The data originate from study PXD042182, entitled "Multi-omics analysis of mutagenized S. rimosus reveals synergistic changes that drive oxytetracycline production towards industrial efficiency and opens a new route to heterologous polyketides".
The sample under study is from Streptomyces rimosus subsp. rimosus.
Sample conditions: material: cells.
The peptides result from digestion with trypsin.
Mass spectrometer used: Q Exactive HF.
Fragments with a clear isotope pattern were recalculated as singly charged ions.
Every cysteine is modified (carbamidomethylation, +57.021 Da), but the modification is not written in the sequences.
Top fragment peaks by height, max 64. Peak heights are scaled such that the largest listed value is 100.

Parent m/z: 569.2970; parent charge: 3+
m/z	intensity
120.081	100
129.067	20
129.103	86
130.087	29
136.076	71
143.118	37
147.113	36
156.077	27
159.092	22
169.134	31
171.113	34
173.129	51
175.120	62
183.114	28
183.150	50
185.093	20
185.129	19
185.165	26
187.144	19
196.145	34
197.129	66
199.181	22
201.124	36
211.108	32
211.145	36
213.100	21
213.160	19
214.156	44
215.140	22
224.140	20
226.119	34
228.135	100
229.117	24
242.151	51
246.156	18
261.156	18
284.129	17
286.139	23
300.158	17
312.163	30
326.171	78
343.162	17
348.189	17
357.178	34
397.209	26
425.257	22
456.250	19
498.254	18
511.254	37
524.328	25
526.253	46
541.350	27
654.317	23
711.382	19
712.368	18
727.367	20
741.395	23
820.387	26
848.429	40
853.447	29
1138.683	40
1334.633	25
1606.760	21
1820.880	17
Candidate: QLLQMMIHSIYSNK [confident]
PTMs: none; Precursor mass error: +0.0 ppm; Matched intensity: 25%; Backbone bonds with an ion: 6 of 13; Organism: Streptomyces rimosus; Measured neutral mass: 1704.869 Da; Order not fixed by the main ion series: Q1-L2, L3-I7, H8-I10
Labelled peaks: 129.10 [y1-H2O], 136.08 [imm Y], 242.15 [b2], 214.16 [a2], 848.43 [y7], 511.25 [y4], 147.11 [y1], 853.45 [prec 2+], 130.09 [y1-NH3], 1334.63 [y11-NH3], 727.37 [b6-H2O], 224.14 [b2-H2O], 261.16 [y2], 348.19 [y3]